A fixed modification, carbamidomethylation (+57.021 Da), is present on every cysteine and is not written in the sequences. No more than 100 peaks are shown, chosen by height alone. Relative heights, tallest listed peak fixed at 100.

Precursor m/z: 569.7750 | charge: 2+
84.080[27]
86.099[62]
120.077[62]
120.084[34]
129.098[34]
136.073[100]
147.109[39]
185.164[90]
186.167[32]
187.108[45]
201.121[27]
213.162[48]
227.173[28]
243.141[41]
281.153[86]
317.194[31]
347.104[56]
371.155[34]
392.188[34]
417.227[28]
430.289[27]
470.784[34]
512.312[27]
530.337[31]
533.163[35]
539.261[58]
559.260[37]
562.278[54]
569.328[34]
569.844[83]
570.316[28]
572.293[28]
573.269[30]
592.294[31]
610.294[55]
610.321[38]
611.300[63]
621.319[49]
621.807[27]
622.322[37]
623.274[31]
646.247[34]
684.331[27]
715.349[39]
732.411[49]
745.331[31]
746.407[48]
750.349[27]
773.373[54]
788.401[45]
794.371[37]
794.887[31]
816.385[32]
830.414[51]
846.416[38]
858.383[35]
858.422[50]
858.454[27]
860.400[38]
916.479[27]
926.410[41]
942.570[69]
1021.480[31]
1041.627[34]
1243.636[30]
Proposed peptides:
- VIIADCGEYV [fairly high]
Precursor error: -1.9 ppm
Intensity explained: 21%
Cleavages seen: 4 of 9
Protein's organism: Homo sapiens
Measured neutral mass: 1137.535 Da
Residues whose order the peaks leave open: V1-I2, I3-D5, C6-E8
Fragment ions: y2 +YV = 281.153, y8 = 926.410, b2 +VI = 213.162, b5 +IAD = 512.312, b8 +CGE = 858.422, b9 +Y = 1021.480, y3-H2O = 392.188, a2 = 185.164, a8 = 830.414, internal-ADC = 347.104, immonium L/I = 86.099

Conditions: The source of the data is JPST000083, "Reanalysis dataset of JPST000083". The sample derives from Homo sapiens. Deep proteome profiling of a human induced pluripotent stem cell line by single-shot LC-MS/MS on a two-meter monolithic silica C18 capillary column without prefractionation. there are no experimental groups. Experimental condition: strain: 414C2 induced pluripotent stem cell line; material: cells. The protease used was trypsin. MS used: TripleTOF 5600.